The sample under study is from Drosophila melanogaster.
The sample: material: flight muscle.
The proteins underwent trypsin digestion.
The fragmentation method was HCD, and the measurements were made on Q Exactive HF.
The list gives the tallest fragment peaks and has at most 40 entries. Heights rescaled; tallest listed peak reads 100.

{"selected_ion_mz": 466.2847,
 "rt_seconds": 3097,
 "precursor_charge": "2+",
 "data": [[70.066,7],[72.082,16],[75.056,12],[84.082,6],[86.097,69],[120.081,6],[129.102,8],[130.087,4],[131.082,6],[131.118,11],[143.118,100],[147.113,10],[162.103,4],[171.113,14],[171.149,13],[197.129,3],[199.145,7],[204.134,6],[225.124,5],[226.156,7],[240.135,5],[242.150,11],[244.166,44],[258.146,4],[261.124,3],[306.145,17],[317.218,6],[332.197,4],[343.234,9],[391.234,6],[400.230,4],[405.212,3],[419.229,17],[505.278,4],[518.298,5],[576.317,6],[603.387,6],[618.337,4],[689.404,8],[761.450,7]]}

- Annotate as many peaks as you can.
  70.066 = Imm-P; 72.082 = Imm-V; 84.082 = Imm-K-17; 86.097 = Imm-L/I; 120.081 = Imm-F; 129.102 = y1-18; 130.087 = y1-17; 143.118 = a2; 147.113 = y1; 171.113 = b2; 197.129 = VP internal; 226.156 = y2-18; 240.135 = b3-18; 244.166 = y2; 258.146 = b3; 306.145 = SAF internal; 332.197 = AFI internal; 343.234 = y3; 419.229 = ISAF internal; 603.387 = y5; 761.450 = y7

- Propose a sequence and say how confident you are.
  GISAFIVPK (prob. 99%)
Further peaks fit a co-eluting peptide: LQLAGMLGK, charge 2, m/z 465.78; its peaks: 204.134 = y2; 242.150 = b2; 317.218 = y3; 505.278 = y5; 576.317 = y6; 689.404 = y7